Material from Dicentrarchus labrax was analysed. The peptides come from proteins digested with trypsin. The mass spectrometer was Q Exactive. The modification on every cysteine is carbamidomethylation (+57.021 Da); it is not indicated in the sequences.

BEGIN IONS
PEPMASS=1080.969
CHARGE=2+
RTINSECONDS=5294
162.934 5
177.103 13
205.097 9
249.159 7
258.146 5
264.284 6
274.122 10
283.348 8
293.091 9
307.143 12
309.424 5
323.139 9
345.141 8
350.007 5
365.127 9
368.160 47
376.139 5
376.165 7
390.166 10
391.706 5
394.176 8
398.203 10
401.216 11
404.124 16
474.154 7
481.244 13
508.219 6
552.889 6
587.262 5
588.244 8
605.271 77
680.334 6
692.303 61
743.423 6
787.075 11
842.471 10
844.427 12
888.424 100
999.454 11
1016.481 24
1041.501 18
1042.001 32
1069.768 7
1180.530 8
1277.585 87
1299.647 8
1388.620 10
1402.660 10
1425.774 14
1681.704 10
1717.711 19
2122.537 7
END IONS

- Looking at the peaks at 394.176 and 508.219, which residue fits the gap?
  The gap is 114.043, which matches asparagine (N), residue mass 114.043.

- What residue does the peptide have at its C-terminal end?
  Lysine [K].

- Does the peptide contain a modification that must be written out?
  No modifications to list.

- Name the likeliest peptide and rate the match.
  GFYICDQPYEPVSPNSCK
Confidence: very high, 99%
Alternative assignments: none found

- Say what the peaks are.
  a2+ 177.103; b2+ 205.097; internal IC 274.122; y2+ 307.143; b3+ 368.160; y3-H2O+ 376.165; internal PYE 390.166; y3+ 394.176; internal VSPN 398.203; internal CDQ 404.124; b4+ 481.244; y4+ 508.219; y5-H2O+ 587.262; y5-NH3+ 588.244; y5+ 605.271; y6+ 692.303; y8+ 888.424; y9-H2O+ 999.454; y10+ 1180.530; y11+ 1277.585; y12-NH3+ 1388.620

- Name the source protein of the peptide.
  Bifunctional glutamate/proline--tRNA ligase (eprs1, A0A8C4NRT5), residues 681 to 698.

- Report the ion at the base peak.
  m/z 888.424 is assigned as y8+, that is, the last 8 residues (PVSPNSCK), charge 1+.

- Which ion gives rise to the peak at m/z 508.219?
  m/z 508.219, ion y4+, the last 4 residues (NSCK), charge 1+.

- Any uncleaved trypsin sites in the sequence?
  There are none.